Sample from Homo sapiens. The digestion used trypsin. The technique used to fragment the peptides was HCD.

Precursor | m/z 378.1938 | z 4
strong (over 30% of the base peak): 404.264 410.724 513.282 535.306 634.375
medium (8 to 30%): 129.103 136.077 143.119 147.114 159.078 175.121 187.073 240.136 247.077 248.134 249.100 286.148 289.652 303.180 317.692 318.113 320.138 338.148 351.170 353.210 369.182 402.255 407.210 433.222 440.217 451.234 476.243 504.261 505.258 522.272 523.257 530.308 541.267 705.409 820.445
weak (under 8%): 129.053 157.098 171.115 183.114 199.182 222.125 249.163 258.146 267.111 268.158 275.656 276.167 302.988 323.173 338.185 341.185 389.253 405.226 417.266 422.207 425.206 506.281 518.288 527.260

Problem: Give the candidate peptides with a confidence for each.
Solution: EKEATMDAVMTRK
Assignment confidence: very high

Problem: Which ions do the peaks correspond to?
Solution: y1-18 129.103 | internal-AV-28 143.119 | y1 147.114 | internal-DA-28 159.078 | internal-AV 171.115 | internal-DA 187.073 | b2-18 240.136 | internal-MD 247.077 | b2 258.146 | y4(2+) 268.158 | y5(2+) 317.692 | internal-MDA 318.113 | y6(2+) 353.210 | b3-18 369.182 | y3 404.264 | y7(2+) 410.724 | b4-18 440.217 | y8(2+) 476.243 | y4 535.306 | b5-18 541.267 | y5 634.375 | y6 705.409 | y7 820.445